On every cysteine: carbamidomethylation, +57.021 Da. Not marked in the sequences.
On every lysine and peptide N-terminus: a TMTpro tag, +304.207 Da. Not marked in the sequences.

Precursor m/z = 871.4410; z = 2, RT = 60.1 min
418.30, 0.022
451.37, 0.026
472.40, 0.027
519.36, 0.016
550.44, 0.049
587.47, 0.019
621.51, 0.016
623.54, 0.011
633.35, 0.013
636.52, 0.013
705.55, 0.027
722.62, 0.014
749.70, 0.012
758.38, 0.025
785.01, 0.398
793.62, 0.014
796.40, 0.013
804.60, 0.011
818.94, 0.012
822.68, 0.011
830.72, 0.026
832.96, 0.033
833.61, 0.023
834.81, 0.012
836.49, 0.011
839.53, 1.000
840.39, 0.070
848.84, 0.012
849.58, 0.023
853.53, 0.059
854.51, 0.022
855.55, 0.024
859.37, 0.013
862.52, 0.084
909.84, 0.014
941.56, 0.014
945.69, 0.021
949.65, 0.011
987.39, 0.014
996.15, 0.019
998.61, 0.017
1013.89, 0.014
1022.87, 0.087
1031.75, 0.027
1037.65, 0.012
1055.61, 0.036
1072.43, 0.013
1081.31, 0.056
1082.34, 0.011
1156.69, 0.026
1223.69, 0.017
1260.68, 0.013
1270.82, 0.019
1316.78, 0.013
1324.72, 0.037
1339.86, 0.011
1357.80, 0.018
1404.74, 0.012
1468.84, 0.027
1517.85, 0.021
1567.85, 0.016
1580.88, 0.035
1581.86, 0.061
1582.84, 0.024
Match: LTGEQM[Oxidation]EVMEVR
Match confidence: 65%
Close rivals: LTGEQMEVM[Oxidation]EVR (confidence 20%)
Protein's organism: Streptomyces venezuelae
What each peak is under the best match: y11 at 1324.72 | b1 at 418.30 | b4 at 705.55 | b5 at 833.61 | b10 at 1468.84 | prec-H2O 2+ at 862.52 | b5 13C at 834.81

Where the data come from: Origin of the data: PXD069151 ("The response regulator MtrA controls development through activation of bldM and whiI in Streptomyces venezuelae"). Species: Streptomyces venezuelae. The study asks how the response regulator MtrA controls development in Streptomyces venezuelae, whose deletion mutant is bald on R2YE but sporulates on MYM agar. Wild-type and mtrA deletion strains were grown on MYM or R2YE (without glucose) agar and compared by TMT-multiplexed proteomics. Recorded for this sample: strain: NRRL B-65442; material: mycelium from agar colonies; time: 5 days; mixed channels: wild type and mtrA deletion, each on MYM agar and R2YE agar; genome: NZ_CP018074.1. Proteolytic enzyme: trypsin. The mass spectrometer used was Orbitrap Eclipse, with CID as the fragmentation method. Fragment tolerance: 0.5 m/z.